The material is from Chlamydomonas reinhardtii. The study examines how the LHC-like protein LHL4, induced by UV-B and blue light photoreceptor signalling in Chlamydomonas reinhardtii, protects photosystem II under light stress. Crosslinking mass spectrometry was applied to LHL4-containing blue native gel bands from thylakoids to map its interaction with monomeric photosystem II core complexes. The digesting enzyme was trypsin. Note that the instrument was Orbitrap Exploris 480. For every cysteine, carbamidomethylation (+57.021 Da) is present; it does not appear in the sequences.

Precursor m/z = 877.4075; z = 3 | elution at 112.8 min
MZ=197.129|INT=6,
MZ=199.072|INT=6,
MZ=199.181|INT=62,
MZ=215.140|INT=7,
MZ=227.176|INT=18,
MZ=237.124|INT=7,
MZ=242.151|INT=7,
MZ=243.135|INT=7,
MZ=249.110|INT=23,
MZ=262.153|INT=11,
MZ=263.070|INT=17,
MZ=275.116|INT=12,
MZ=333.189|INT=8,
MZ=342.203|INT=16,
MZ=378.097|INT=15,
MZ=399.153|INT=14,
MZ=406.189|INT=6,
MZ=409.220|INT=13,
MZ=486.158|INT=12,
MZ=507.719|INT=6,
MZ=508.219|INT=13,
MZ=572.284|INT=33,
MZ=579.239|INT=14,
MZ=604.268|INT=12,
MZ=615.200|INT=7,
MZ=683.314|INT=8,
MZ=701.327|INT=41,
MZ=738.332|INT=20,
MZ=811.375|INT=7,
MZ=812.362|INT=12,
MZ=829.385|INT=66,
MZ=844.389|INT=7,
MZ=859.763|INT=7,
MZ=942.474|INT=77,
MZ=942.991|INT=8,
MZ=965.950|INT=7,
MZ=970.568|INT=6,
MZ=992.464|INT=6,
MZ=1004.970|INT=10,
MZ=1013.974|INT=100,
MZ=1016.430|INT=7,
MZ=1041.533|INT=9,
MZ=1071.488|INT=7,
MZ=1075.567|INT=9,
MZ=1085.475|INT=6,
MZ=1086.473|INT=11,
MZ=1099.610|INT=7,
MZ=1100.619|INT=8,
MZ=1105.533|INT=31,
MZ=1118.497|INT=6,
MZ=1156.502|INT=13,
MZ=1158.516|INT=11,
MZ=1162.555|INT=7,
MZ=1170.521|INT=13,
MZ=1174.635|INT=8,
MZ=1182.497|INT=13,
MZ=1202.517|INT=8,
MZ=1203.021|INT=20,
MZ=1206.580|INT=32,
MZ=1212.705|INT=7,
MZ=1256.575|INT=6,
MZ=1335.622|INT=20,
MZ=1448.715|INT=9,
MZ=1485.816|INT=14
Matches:
#1 LLDM(ox)DPGSVTDLETYLQEYFSR, carrying a sodium ion in place of a proton (+21.982 Da) at an undetermined site, 0.90
From protein: NmrA-like domain-containing protein (CHLRE_02g142146v5, A8JDK2)
Residues: 332-353
Protein's organism: Chlamydomonas reinhardtii
Neutral mass: 2629.201 Da
Fragment ions: 262.153 (y2), 409.220 (y3), 572.284 (y4), 829.385 (y6), 942.474 (y7), 1105.533 (y8), 1206.580 (y9), 1335.622 (y10), 1448.715 (y11), 1013.974 (y17^2), 1071.488 (y18^2), 1202.517 (y20^2), 227.176 (b2), 342.203 (b3), 604.268 (b5), 1182.497 (b11), 811.375 (y6-18), 812.362 (y6-17), 406.189 (y6-18^2), 1004.970 (y17-18^2), 1170.521 (y20-64^2), 683.314 (b6-18), 1118.497 (b11-64), 199.181 (a2), 215.140 (int LE-28), 242.151 (int LQ), 243.135 (int LE), 263.070 (int DM(ox)), 378.097 (int DM(ox)D), 579.239 (int PGSVTD(na)), 1203.021 (y20^2+i)